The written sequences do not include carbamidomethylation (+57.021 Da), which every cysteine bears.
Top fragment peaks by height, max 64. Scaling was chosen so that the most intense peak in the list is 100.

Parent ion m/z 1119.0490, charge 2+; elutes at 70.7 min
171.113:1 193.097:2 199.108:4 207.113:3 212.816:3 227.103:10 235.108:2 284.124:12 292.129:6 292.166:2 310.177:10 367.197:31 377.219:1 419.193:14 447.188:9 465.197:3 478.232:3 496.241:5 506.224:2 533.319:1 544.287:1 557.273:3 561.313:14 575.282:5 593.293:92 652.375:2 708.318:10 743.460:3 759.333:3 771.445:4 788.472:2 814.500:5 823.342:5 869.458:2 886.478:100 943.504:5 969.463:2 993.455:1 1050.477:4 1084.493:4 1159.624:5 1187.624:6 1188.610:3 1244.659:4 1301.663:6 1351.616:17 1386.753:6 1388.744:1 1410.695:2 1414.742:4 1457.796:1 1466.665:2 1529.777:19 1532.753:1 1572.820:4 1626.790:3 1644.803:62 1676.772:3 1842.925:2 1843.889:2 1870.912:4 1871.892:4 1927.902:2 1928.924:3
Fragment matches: none
Best match: unassigned
Observed mass: 2236.083 Da

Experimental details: Species: Hyphomicrobium sp. MC8b. The peptides result from digestion with trypsin. The measurements were made on Q Exactive HF.